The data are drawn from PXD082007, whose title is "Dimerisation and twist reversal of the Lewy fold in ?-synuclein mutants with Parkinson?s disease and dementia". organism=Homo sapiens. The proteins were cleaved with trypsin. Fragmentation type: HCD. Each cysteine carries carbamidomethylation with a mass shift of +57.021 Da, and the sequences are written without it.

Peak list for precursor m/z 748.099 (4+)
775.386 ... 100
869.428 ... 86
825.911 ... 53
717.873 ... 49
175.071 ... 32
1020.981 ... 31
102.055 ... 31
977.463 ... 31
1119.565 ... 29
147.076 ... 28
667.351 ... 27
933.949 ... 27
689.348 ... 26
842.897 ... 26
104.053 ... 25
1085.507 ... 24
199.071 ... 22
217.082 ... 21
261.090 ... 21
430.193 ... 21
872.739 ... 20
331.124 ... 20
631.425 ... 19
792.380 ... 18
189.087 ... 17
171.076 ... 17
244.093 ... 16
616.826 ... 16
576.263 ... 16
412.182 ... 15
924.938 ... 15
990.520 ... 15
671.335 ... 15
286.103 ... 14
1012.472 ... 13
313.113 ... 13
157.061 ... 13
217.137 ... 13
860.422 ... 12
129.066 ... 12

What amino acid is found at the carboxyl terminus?
The residue is lysine (K).

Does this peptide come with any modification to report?
Yes. What should be reported: deamidation on N15.

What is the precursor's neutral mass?
It comes to 2988.367 Da, via (m/z − 1.00728) × 4.

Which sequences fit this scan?
SSSSVQLMESSESTN(+0.98)TTIEDEDTKVRK
Conf.: confident, 99%

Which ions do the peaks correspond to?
[(775.386, "y13(2+)"), (869.428, "y15(2+)"), (825.911, "y14(2+)"), (717.873, "y12(2+)"), (175.071, "b2"), (1020.981, "y18(2+)"), (102.055, "Imm-E"), (977.463, "y17(2+)"), (1119.565, "y9"), (147.076, "a2"), (667.351, "y11(2+)"), (933.949, "y16(2+)"), (689.348, "b7"), (104.053, "Imm-M"), (1085.507, "y19(2+)"), (199.071, "internal-ES-H2O"), (217.082, "internal-ES"), (261.090, "internal-ME"), (430.193, "b5-H2O"), (331.124, "b4-H2O"), (631.425, "y5"), (189.087, "internal-ST"), (171.076, "internal-ST-H2O"), (244.093, "b3-H2O"), (616.826, "y10(2+)"), (576.263, "b6"), (924.938, "y16-H2O(2+)"), (990.520, "y8"), (671.335, "b7-H2O"), (1012.472, "y18-NH3(2+)"), (157.061, "b2-H2O"), (860.422, "y15-H2O(2+)")]

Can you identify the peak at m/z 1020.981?
m/z 1020.981, ion y18(2+), the last 18 residues (SSESTNTTIEDEDTKVRK), charge 2+.

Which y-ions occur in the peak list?
y5, y8, y9, y10, y11, y12, y13, y14, y15, y16, y17, y18 and y19.

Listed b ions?
b2, b6 and b7.

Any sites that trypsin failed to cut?
The missed-cleavage count is 2, with no cut after K24 and R26.